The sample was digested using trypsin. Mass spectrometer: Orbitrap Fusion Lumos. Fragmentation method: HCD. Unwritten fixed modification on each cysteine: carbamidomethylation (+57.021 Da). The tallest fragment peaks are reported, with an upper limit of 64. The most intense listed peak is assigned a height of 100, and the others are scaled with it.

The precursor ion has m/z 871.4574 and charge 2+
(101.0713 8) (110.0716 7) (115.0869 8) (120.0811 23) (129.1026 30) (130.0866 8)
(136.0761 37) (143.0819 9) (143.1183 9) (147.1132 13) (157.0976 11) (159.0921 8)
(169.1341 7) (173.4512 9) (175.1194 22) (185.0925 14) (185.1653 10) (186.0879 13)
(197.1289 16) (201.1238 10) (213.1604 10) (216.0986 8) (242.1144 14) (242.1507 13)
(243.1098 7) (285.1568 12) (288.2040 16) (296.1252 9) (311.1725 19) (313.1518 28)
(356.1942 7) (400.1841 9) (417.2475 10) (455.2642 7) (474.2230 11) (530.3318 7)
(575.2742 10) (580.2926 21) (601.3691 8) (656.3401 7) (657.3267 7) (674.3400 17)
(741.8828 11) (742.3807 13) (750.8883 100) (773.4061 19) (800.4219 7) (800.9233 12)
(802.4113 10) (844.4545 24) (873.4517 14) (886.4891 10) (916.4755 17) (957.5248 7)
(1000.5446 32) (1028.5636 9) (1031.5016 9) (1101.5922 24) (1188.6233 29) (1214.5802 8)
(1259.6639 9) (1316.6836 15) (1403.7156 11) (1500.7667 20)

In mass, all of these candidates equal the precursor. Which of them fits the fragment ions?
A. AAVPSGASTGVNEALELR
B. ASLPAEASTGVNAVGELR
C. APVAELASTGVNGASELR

Candidate A.

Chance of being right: 99%
Ions assigned:
m/z 115.0869: a2
m/z 129.1026: int(GV-CO)
m/z 143.0819: b2
m/z 157.0976: int(GV)
m/z 169.1341: int(VP-CO)
m/z 175.1194: y1
m/z 185.0925: int(PS)
m/z 197.1289: int(VP)
m/z 216.0986: int(SGA)
m/z 242.1144: int(PSG)
m/z 242.1507: b3
m/z 288.2040: y2
m/z 313.1518: int(PSGA)
m/z 400.1841: int(GVNE)
m/z 417.2475: y3
m/z 530.3318: y4
m/z 601.3691: y5
m/z 741.8828: y15-H2O 2+
m/z 742.3807: b9
m/z 750.8883: y15 2+
m/z 800.4219: y16 2+
m/z 800.9233: y16 2+ 13C
m/z 844.4545: y7
m/z 1000.5446: y9
m/z 1101.5922: y10
m/z 1188.6233: y11
m/z 1259.6639: y12
m/z 1316.6836: y13
m/z 1403.7156: y14
m/z 1500.7667: y15